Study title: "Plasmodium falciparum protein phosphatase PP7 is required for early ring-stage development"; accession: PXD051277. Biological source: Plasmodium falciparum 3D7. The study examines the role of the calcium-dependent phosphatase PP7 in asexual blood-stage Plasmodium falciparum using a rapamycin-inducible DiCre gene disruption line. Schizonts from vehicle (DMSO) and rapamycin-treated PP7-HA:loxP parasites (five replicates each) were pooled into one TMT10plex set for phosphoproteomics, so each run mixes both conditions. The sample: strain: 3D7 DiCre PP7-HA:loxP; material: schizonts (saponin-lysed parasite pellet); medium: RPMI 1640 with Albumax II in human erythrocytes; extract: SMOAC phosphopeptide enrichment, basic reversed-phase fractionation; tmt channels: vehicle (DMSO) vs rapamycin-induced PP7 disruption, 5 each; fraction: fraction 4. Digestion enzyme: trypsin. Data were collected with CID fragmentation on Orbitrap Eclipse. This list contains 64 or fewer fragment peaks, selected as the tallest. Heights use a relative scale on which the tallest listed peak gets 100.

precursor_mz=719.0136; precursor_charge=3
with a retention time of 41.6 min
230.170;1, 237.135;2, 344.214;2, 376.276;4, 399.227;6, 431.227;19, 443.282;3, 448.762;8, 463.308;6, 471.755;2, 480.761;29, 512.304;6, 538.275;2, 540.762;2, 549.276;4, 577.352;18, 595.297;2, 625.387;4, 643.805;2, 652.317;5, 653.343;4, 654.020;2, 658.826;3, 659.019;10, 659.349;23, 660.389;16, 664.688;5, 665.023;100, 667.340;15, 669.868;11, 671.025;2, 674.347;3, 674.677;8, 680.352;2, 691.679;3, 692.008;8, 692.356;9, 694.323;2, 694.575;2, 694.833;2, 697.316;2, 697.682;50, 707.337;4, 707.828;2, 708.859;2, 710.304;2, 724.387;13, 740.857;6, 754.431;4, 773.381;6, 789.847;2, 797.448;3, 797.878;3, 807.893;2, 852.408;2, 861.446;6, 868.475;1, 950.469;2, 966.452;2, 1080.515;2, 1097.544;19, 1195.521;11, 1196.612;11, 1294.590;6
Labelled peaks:
376.276,y1 +K(tmt)
463.308,y2 +S
577.352,y3 +N
724.387,y4 +M(ox)
861.446,y5 +H
431.227,y5^2+
480.761,y6^2+ +V
538.275,y7^2+ +D
595.297,y8^2+ +N
652.317,y9^2+ +N
773.381,y11^2+ +IE
344.214,b1 +(tmt)-N
443.282,b2 +V
852.408,b5 +S(ph)IE
966.452,b6 +N
1195.521,b8 +ND
1294.590,b9 +V
789.847,b11^2+ +HM(ox)
660.389,y4-CH4SO
797.448,y5-CH4SO
399.227,y5-CH4SO^2+
448.762,y6-CH4SO^2+
471.755,y6-H2O^2+
643.805,y9-NH3^2+
807.893,y12-H3PO4^2+
512.304,b3-H3PO4
625.387,b4-H3PO4
754.431,b5-H3PO4
868.475,b6-H3PO4
1097.544,b8-H3PO4
1196.612,b9-H3PO4
667.340,b10-H3PO4^2+
740.857,b11-H3PO4^2+
797.878,b12-H3PO4^2+
697.682,prec-CH4SO^3+
237.135,internal-VH
230.170,whole tag
Ranking:
1. (tmt)-NVS(ph)IENNDVHM(ox)NSK(tmt) (0.99)
Modifications: a TMT 6/10/11-plex tag on the N-terminus, phosphorylation on S3, oxidation on M11 and a TMT 6/10/11-plex tag on K14; Formula: C80[13C]8H146N23[15N]2O33PS; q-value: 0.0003; From protein: 18S rRNA aminocarboxypropyltransferase (PF3D7_1220500, Q8I5K8); Residues: 48-61; Organism: Plasmodium falciparum; Neutral mass: 2154.019 Da; Residues whose order the peaks leave open: I4-E5